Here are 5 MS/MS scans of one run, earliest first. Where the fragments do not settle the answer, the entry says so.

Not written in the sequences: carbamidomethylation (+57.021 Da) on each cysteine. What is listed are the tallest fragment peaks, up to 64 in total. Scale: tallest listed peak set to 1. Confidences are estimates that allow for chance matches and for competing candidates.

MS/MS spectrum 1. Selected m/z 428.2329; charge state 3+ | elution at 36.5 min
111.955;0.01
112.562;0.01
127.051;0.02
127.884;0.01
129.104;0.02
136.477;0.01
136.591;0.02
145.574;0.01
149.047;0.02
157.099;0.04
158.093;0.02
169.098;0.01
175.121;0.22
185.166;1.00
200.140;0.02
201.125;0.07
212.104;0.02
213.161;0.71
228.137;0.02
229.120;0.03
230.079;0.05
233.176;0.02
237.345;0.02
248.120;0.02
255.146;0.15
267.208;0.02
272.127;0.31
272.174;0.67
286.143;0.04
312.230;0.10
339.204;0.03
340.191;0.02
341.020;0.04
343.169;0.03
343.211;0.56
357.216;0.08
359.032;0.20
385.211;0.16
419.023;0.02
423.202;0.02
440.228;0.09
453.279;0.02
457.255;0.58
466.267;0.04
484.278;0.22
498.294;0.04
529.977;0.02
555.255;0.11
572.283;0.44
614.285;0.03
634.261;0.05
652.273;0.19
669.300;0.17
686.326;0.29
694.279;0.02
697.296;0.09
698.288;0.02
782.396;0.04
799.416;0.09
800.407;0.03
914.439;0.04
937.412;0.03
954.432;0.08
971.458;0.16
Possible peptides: {"VLVGDLNDNAPR": 0.99}
Modifications: none
Matched intensity: 84%
Cleavages seen: 10 of 11
Assigned peaks: int(VG-CO) at 129.104; y2²⁺ at 136.591; int(VG) at 157.099; y1-NH3 at 158.093; int(AP) at 169.098; y1 at 175.121; a2 at 185.166; int(LN-CO) at 200.140; int(DL-CO) at 201.125; b2 at 213.161; int(LN) at 228.137; int(DL) at 229.120; int(ND) at 230.079; y2-NH3 at 255.146; int(VGD) at 272.127; y2 at 272.174; int(GDL) at 286.143; b3 at 312.230; y3 at 343.211; int(LVGD) at 385.211; y4-NH3 at 440.228; y4 at 457.255; b5-H2O at 466.267; b5 at 484.278; y5-NH3 at 555.255; y5 at 572.283; y6-NH3 at 669.300; y6 at 686.326; y7 at 799.416; y8 at 914.439; y9-NH3 at 954.432; y9 at 971.458

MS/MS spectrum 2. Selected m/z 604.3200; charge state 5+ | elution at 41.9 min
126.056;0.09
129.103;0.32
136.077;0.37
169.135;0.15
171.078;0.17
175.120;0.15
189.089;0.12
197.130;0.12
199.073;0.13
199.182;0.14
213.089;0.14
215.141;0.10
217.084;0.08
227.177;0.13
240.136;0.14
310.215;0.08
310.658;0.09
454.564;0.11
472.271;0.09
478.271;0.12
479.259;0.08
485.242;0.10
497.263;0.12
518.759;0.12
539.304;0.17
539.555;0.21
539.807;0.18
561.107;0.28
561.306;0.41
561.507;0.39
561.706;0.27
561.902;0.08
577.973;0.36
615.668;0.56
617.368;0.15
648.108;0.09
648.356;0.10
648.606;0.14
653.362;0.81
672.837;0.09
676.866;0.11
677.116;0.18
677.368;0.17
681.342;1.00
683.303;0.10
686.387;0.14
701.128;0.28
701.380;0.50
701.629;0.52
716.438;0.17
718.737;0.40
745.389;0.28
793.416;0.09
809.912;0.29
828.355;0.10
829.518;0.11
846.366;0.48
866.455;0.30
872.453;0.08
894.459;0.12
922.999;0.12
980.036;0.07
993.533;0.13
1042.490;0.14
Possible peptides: {"ESPDGSKYPVLLLEKPLDREHQSSHR": 0.90}
Modifications: none
Matched intensity: 63%
Cleavages seen: 11 of 25
Assigned peaks: immonium Y at 136.077; int(PV-CO) at 169.135; y1 at 175.120; a2 at 189.089; int(PV) at 197.130; b2-H2O at 199.073; int(LL-CO) at 199.182; int(PD) at 213.089; b2 at 217.084; int(LL) at 227.177; int(PVL) at 310.215; y11³⁺ at 454.564; int(PDGSK) at 485.242; y12³⁺ at 497.263; y8²⁺ at 518.759; y24⁵⁺ at 561.107; y24⁵⁺ M+1 at 561.306; y24⁵⁺ M+2 at 561.507; y24⁵⁺ M+3 at 561.706; y14³⁺ at 577.973; y15³⁺ at 615.668; y16³⁺ at 653.362; y11²⁺ at 681.342; b7-H2O at 683.303; y17³⁺ at 686.387; y18³⁺ at 718.737; y12²⁺ at 745.389; y13²⁺ at 809.912; b8-H2O at 846.366; y14²⁺ at 866.455; y15²⁺ at 922.999; b10-H2O at 1042.490

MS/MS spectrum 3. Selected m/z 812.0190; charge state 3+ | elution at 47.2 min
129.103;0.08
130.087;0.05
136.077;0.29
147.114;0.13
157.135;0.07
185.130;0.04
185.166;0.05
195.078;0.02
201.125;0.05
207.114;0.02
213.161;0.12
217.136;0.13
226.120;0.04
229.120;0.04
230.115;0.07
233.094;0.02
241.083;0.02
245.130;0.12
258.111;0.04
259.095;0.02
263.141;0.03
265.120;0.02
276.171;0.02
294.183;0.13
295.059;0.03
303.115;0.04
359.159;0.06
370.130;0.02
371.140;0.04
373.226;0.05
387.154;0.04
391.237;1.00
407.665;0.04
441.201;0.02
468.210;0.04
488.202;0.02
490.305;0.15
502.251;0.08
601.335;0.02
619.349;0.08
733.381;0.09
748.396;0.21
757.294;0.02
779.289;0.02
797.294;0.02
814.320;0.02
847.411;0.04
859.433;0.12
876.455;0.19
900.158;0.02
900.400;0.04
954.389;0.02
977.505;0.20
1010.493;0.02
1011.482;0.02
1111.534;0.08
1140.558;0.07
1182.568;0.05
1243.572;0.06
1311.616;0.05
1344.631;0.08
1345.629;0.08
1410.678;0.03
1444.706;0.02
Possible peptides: {"DKDSGQN[Deamidated]GMVTCYTQEEVPFK": 0.70, "DKDSGQNGMVTCYTQEEVPFK as its M+1 isotope": 0.10, "DKDSGQ[Deamidated]NGMVTCYTQEEVPFK": 0.10}
Assigned peaks for the first candidate: y1-H2O at 129.103; y1-NH3 at 130.087; immonium Y at 136.077; y1 at 147.114; int(VT) at 201.125; int(PF-CO) at 217.136; b2-H2O at 226.120; int(EV) at 229.120; int(TQ) at 230.115; int(EE-H2O) at 241.083; int(PF) at 245.130; int(QE) at 258.111; int(EE) at 259.095; int(YT) at 265.120; y2-H2O at 276.171; y2 at 294.183; b3 at 359.159; y3-H2O at 373.226; int(QEE) at 387.154; y3 at 391.237; int(TQEE) at 488.202; y4 at 490.305; y5-H2O at 601.335; y5 at 619.349; y6 at 748.396; y7-NH3 at 859.433; y7 at 876.455; y8 at 977.505; y9 at 1140.558

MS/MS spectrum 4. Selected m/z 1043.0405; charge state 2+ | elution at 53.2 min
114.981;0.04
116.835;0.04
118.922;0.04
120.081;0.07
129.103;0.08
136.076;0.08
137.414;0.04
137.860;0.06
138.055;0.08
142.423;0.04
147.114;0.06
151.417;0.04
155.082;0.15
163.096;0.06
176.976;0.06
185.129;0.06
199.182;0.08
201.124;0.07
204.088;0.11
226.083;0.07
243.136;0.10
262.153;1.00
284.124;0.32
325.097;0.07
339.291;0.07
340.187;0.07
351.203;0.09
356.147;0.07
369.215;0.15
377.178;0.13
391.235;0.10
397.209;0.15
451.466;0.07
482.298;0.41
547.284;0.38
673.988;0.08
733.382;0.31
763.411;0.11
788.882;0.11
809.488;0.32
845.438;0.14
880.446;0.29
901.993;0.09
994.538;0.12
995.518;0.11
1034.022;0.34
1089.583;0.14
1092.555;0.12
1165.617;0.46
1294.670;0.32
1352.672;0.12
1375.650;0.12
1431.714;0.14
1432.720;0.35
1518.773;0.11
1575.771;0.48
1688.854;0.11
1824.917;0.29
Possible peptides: {"GPELLGSHETALFSVAVDSR": 0.99}
Modifications: none
Matched intensity: 57%
Cleavages seen: 13 of 19
Assigned peaks: immonium F at 120.081; b2 at 155.082; int(AL) at 185.129; int(EL) at 243.136; y2 at 262.153; b3 at 284.124; int(PEL) at 340.187; a4 at 369.215; y3 at 377.178; b4 at 397.209; y5 at 547.284; y7 at 733.382; y8 at 880.446; prec-H2O²⁺ at 1034.022; y11 at 1165.617; y12 at 1294.670; b13 at 1352.672; y13 at 1431.714; y14 at 1518.773; y15 at 1575.771; y16 at 1688.854

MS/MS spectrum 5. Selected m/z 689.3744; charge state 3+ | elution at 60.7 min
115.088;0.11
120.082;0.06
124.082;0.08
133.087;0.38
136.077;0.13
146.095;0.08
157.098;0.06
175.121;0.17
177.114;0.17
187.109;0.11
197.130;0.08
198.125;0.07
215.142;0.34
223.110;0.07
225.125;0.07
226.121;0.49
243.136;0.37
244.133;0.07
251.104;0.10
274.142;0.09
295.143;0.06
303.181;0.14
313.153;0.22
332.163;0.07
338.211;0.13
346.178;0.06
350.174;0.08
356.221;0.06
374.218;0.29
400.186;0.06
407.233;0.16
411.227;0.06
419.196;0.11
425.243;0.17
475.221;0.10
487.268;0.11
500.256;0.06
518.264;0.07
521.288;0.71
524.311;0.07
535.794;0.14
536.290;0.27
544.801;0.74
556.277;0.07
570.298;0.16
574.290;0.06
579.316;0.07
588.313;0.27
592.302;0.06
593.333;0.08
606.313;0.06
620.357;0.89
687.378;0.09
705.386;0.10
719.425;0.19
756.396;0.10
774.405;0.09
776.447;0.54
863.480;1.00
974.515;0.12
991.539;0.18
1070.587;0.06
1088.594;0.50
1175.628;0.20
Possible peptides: {"ELLSYVSVSPQSGVVFAQR": 0.99}
Modifications: none
Matched intensity: 82%
Cleavages seen: 15 of 18
Assigned peaks: immonium F at 120.082; immonium Y at 136.077; int(GV) at 157.098; y1 at 175.121; int(VS) at 187.109; int(PQ-CO) at 198.125; a2 at 215.142; int(SY-CO) at 223.110; b2-H2O at 225.125; int(PQ) at 226.121; b2 at 243.136; int(SGV) at 244.133; int(SY) at 251.104; int(SVS) at 274.142; int(SPQ-H2O) at 295.143; y2 at 303.181; int(SPQ) at 313.153; int(SYV-H2O) at 332.163; b3-H2O at 338.211; int(SYV) at 350.174; b3 at 356.221; y3 at 374.218; int(SPQS) at 400.186; b4-H2O at 425.243; y9-H2O²⁺ at 487.268; y4 at 521.288; y10-H2O²⁺ at 535.794; y10-NH3²⁺ at 536.290; y10²⁺ at 544.801; y11-H2O²⁺ at 579.316; y11²⁺ at 588.313; b5 at 606.313; y5 at 620.357; b6-H2O at 687.378; b6 at 705.386; y6 at 719.425; b7-H2O at 774.405; y7 at 776.447; y8 at 863.480; y9-NH3 at 974.515; y9 at 991.539; y10-H2O at 1070.587; y10 at 1088.594; y11 at 1175.628

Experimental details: organism=Homo sapiens. Protein cleavage by trypsin. Which fragmentation method? HCD.